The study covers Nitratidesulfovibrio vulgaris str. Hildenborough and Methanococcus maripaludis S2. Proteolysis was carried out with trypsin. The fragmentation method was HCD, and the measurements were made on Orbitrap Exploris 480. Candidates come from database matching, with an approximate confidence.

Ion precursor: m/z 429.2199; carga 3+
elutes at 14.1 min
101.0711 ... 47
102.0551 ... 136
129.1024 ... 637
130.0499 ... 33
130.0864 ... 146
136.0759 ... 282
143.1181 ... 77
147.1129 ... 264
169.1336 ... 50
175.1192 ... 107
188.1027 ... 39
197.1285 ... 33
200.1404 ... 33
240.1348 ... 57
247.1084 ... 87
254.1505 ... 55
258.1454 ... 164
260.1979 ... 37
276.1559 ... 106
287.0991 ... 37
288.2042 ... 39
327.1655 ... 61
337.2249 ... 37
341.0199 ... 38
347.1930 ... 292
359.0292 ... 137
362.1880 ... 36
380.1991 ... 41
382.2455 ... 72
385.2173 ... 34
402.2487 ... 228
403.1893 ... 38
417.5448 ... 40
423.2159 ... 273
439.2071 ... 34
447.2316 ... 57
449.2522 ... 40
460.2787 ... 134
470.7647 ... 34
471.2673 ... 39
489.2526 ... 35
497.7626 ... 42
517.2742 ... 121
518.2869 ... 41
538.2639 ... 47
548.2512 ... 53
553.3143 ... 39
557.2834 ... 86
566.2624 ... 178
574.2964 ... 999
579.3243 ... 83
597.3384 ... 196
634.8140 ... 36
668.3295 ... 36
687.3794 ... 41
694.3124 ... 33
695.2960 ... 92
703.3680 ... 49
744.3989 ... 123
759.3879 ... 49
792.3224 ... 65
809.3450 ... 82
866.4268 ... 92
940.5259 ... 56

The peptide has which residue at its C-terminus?
The residue is lysine (K).

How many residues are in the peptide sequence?
It has 10 residues.

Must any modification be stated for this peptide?
No, there is none to report.

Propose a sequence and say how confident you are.
QYKYENLAEK (99%)

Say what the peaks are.
y(1) 147.11; y(2) 276.16; y(3) 347.19; y(4) 460.28; y(6) 703.37; y(7) 866.43; y(8) 2+ 497.76; y(1)-H2O 129.10; y(1)-NH3 130.09; y(2)-H2O 258.15; y(8)-NH3 2+ 489.25; b(4)-NH3 566.26; b(6)-NH3 809.35; a(1) 101.07; p-H2O 3+ 423.22; Imm-E 102.06; Imm-Y 136.08
Probably mixed in: NTKPVGIGDNLR (3+), giving y(1) 175.12; y(2) 288.20; y(3) 402.25; y(4) 517.27; y(5) 574.30; b(6) 597.34; y(6) 687.38; y(7) 744.40; y(9) 940.53